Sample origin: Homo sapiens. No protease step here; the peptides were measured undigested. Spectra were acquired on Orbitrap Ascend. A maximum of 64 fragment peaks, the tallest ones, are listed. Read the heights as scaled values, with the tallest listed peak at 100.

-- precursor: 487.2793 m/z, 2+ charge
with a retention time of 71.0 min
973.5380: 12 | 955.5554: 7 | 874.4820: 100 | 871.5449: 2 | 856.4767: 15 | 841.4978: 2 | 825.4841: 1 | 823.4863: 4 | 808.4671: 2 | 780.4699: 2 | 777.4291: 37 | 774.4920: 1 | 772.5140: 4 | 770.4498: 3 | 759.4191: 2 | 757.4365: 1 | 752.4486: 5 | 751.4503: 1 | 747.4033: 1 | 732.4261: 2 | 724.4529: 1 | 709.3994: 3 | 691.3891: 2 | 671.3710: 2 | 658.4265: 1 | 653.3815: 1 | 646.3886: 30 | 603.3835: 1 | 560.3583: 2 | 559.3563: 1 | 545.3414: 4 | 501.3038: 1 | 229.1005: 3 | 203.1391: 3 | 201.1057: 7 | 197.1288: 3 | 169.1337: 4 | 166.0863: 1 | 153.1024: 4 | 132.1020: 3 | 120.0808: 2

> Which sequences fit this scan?
VPMTSRLGL - almost certain, 99%

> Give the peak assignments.
132.1020 = y1+; 169.1337 = a2+; 197.1288 = b2+; 201.1057 = PM-CO internal; 229.1005 = PM internal; 545.3414 = y5+; 646.3886 = y6+; 759.4191 = y7-H2O+; 777.4291 = y7+; 856.4767 = y8-H2O+; 874.4820 = y8+